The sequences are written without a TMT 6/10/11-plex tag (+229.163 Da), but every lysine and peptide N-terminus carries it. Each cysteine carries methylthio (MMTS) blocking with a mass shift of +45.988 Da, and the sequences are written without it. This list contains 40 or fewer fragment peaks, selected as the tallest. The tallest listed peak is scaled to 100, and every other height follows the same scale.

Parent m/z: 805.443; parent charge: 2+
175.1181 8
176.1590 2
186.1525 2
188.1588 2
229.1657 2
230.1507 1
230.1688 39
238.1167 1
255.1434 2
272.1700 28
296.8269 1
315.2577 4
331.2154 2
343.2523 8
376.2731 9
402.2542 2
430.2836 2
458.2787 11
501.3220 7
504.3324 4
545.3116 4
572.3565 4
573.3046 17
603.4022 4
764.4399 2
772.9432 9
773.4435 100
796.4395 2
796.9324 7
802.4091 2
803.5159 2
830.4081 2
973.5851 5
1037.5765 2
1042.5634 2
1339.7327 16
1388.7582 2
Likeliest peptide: LDDM(ox)SSIVQK
How sure: near certain
Other possibilities: none
PTMs: oxidation on M4
Elemental formula: C63[13C]8H122N14[15N]2O23S
Monoisotopic mass: 1608.8799 Da
Explained intensity: 70%
Cleavages seen: 7 of 9
Fragment matches:
175.1181 8 none
176.1590 2 none
186.1525 2 none
188.1588 2 none
229.1657 2 none
230.1507 1 none
230.1688 39 whole tag
238.1167 1 none
255.1434 2 none
272.1700 28 none
296.8269 1 none
315.2577 4 a_1
331.2154 2 none
343.2523 8 b_1
376.2731 9 y_1
402.2542 2 none
430.2836 2 a_2
458.2787 11 b_2
501.3220 7 none
504.3324 4 y_2
545.3116 4 a_3
572.3565 4 none
573.3046 17 b_3
603.4022 4 y_3
764.4399 2 none
772.9432 9 none
773.4435 100 p-CH4SO++
796.4395 2 p-H2O++
796.9324 7 p-NH3++
802.4091 2 none
803.5159 2 y_5
830.4081 2 b_6-CH4SO
973.5851 5 y_7-CH4SO
1037.5765 2 y_7
1042.5634 2 none
1339.7327 16 none
1388.7582 2 none

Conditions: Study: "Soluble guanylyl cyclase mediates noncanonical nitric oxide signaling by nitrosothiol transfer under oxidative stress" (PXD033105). Organisms in this study: Mus musculus and Rattus norvegicus. Proteins digested with trypsin, TMT 10-plex labelled, pooled, high-pH RP fractionated; biotinylated (formerly S-nitrosated) peptides enriched by avidin affinity; nano-LC C18 on Orbitrap, data-dependent CID MS/MS. The peptides come from proteins digested with trypsin. Data were collected on Q Exactive HF.